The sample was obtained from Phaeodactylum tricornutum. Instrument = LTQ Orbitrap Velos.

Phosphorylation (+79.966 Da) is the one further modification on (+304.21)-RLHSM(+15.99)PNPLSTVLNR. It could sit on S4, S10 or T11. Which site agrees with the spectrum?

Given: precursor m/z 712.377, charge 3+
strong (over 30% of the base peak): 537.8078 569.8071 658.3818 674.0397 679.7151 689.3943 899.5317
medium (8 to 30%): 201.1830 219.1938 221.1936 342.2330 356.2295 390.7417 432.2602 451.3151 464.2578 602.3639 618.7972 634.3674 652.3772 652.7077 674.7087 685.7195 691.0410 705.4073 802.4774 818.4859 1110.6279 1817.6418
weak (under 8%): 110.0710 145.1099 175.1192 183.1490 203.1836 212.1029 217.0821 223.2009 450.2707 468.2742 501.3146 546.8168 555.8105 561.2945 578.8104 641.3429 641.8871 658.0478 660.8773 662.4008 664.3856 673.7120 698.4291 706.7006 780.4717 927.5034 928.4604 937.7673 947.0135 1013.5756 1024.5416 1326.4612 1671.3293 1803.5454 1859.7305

S4, not S10, is consistent with y6 at 689.3943, y8 at 899.5317 and y10 at 1110.6279. Ion evidence (y6 at 689.3943, y8 at 899.5317 and y10 at 1110.6279) fits S4, not T11. site: S4 | peptide: (+304.21)-RLHS(+79.97)M(+15.99)PNPLSTVLNR.

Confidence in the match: confident
Peak labels: y1 175.1192; y4 501.3146; y5 602.3639; y6 689.3943; y7 802.4774; y8 899.5317; y8 2+ 450.2707; y9 1013.5756; y10 1110.6279; b3 2+ 356.2295; b7 2+ 618.7972; y10-H2O 2+ 546.8168; b4-H3PO4 780.4717; b4-H3PO4 2+ 390.7417; b5-H3PO4 2+ 464.2578; b7-H3PO4 2+ 569.8071; parent-H3PO4 3+ 679.7151; parent-CH4SO 3+ 691.0410; parent-NH3 3+ 706.7006; int(PN) 212.1029; H immonium 110.0710